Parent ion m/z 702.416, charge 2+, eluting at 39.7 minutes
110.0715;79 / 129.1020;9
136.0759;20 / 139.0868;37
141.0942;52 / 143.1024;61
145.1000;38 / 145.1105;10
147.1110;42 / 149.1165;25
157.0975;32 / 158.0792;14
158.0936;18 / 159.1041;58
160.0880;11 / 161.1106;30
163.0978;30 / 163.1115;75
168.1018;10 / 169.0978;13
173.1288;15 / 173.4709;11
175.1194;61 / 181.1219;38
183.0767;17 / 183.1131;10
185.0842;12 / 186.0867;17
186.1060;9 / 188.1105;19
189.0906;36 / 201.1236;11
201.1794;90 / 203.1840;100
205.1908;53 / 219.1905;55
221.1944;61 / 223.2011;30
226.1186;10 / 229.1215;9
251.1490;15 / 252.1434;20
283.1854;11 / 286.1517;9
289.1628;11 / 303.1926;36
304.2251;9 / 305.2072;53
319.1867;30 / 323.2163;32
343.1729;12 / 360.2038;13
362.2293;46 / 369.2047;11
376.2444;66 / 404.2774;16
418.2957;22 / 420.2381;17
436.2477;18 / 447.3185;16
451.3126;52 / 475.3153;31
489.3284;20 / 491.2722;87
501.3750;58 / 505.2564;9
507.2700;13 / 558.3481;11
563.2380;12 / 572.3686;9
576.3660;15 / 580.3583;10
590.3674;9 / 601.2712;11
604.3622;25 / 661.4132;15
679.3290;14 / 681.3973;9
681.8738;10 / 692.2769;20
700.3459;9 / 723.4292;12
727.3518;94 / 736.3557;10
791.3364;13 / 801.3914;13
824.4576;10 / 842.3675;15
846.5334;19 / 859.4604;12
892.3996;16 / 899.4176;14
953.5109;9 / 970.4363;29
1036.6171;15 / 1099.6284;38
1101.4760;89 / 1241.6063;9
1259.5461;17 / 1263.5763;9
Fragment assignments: 451.3126 y1 | 580.3583 y2 | 681.3973 y3 | 362.2293 b1 | 475.3153 b2 | 576.3660 b3 | 723.4292 b4 | 824.4576 b5 | 953.5109 b6 | 558.3481 b3-H2O | 447.3185 a2 | 305.2072 tag ion
Candidates:
1. [iTRAQ8plex]-GLTFTEK[iTRAQ8plex] (fair, 80%)

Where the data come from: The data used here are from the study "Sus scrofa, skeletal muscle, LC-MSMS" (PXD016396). This one is from Sus scrofa domesticus. Conditions of this sample: run type: fraction series; strain: Duroc x Landrace x Large White crossbred; material: longissimus dorsi skeletal muscle; multiplexed diets: control (1.31% lysine), lysine deficiency (0.83% lysine), lysine rescue, pooled reference; fraction: 14. Peptides were produced with trypsin as the protease. Instrument and fragmentation method: Orbitrap Fusion, HCD.